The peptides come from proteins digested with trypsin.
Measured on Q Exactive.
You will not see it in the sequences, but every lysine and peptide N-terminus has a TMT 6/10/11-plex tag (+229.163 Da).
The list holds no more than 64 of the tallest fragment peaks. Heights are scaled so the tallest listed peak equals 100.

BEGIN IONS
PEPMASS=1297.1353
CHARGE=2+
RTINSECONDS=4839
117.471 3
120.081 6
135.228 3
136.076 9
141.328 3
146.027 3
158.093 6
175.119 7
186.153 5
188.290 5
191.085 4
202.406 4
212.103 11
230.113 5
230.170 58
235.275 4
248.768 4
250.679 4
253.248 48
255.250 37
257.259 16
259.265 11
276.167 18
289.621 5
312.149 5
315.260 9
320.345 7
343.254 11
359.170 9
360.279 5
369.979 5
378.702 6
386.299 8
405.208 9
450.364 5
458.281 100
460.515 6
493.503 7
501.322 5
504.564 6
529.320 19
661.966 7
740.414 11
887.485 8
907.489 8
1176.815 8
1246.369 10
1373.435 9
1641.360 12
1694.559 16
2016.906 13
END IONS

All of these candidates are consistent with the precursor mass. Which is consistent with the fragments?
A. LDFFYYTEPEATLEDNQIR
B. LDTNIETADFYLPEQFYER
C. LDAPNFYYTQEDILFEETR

C
Looking at matched b and y ions, we get 3 for A, 3 for B and 9 for C.

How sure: near certain
Assignments:
175.119 → y1+
276.167 → y2+
405.208 → y3+
907.489 → y7+
343.254 → b1+
458.281 → b2+
529.320 → b3+
740.414 → b5+
887.485 → b6+
158.093 → y1-NH3+
315.260 → a1+
501.322 → a3+
359.170 → PNF internal
120.081 → imm F
136.076 → imm Y
230.170 → cleaved tag